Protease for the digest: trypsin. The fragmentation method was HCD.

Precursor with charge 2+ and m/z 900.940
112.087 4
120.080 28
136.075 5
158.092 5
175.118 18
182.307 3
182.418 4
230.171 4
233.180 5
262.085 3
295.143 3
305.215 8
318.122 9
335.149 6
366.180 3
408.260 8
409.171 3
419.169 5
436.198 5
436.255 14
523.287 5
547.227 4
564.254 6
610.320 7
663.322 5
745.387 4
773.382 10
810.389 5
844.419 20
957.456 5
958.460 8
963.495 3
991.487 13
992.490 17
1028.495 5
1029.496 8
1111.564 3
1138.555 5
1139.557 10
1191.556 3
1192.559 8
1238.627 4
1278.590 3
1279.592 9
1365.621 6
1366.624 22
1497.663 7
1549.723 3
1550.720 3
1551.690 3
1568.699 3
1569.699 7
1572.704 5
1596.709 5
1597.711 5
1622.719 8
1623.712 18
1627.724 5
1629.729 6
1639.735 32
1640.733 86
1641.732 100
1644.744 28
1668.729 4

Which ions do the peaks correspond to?
y1: 175.118
y2: 335.149
y3: 436.198
y4: 564.254
y5: 663.322
y6: 810.389
y7: 957.456
y8: 1028.495
y9: 1191.556
y10: 1278.590
y11: 1365.621
b1: 436.255
b2: 523.287
b3: 610.320
b4: 773.382
b5: 844.419
b6: 991.487
b7: 1138.555
y1-NH3: 158.092
y2-NH3: 318.122
y3-NH3: 419.169
y4-NH3: 547.227
a1: 408.260
a4: 745.387
a6: 963.495
internal AFF: 366.180
internal SSYA: 409.171
Imm-R-NH3: 112.087
Imm-F: 120.080
Imm-Y: 136.075
whole tag: 305.215
b6 iso1: 992.490

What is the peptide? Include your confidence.
(tmtpro)-MSSYAFFVQTC(cam)R
Match probability: 0.99

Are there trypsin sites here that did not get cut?
No missed sites.

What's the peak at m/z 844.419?
The annotation at m/z 844.419 is b5, which stands for the first 5 residues (MSSYA), charge 1+.